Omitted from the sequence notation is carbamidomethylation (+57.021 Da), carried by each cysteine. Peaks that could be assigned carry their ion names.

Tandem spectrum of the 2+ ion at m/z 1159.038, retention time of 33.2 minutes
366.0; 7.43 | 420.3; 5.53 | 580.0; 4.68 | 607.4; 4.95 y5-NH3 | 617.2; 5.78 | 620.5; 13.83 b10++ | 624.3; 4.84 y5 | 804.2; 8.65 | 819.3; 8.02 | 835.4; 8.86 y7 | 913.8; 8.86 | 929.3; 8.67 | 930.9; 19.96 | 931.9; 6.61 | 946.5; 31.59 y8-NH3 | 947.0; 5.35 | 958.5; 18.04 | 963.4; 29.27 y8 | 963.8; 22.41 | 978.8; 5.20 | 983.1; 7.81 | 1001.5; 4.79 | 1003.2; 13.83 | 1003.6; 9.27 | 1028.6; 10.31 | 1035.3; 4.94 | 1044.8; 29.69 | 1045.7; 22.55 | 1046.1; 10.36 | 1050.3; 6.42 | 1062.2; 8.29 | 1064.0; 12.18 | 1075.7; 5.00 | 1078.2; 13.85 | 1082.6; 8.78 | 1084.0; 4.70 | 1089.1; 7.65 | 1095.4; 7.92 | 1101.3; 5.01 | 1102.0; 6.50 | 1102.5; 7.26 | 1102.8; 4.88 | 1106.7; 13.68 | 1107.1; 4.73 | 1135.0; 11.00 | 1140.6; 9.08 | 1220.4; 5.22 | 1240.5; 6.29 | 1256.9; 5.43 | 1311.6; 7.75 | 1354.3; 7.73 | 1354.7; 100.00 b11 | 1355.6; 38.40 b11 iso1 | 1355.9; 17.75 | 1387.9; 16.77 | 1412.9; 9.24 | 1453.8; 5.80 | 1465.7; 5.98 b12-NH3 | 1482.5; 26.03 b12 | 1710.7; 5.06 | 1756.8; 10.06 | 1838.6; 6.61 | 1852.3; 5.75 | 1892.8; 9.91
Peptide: YVEASQYNRQDQPNSQFSR
Chance of being right: 0.90
Mods: none
Molecular formula: C98H145N31O35

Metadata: Sample organism: Arabidopsis thaliana. Seedlings grown 12 days on Cu-sufficient or Cu-deficient plates; TST-AGO1 complexes purified on Strep-Tactin XT; short SDS-PAGE, in-gel trypsin digestion, C18 desalting; nanoLC C18 60 min gradient, Orbitrap Fusion positive DDA Top50 with CID ion-trap MS/MS. The sample: strain: Col-0; material: seedlings; time: 12 days growth; extract: Strep-Tactin affinity purification of TST-AGO1 complexes. The sample was digested using trypsin. The spectra come from Orbitrap Fusion, and fragmentation was by CID. Fragments were measured at unit resolution, so match them within 0.5 m/z.